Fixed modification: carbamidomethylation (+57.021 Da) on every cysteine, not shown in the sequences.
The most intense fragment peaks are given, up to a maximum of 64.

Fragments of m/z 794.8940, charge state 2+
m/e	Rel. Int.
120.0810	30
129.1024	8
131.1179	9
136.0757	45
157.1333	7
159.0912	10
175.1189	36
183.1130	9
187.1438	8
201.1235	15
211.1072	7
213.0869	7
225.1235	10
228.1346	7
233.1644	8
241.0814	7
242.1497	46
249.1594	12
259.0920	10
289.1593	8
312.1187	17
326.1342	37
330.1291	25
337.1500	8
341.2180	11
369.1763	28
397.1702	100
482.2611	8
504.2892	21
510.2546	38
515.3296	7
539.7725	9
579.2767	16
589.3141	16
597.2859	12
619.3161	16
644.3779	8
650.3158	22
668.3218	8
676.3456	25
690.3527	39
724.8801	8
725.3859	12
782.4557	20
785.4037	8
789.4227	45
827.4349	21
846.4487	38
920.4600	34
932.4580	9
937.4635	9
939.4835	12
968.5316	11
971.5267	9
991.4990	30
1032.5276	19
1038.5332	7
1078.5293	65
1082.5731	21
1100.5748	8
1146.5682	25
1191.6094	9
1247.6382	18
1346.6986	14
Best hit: EEAINWGLSGPM(+15.99)LR
Reliability: 0.99
Mods: oxidation on M12; Mass error: +1.2 ppm; Matched intensity: 27%; Cleavages seen: 9 of 13; From protein: NAD(P)H-quinone oxidoreductase subunit H (ndhH, K9VII4); Neutral mass: 1587.773 Da
Marked peaks: y7 = 789.4227, y8 = 846.4487, y1 = 175.1189, b3 = 330.1291, y10 = 1146.5682, y6 = 676.3456, y10-CH4SO = 1082.5731, y8-CH4SO = 782.4557, y9 = 1032.5276, b3-H2O = 312.1187, y5 = 589.3141, y9-CH4SO = 968.5316, b2 = 259.0920, immonium W = 159.0912, b2-H2O = 241.0814

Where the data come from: The specimen is from Phormidium sp. OSCR. Conditions of this sample: material: cell pellet; treatment: 13C-bicarbonate (2% 13C); setting: stirred photobioreactor, 16:8 h light:dark. The digesting enzyme was trypsin. Note that the data were acquired on Q Exactive with HCD fragmentation.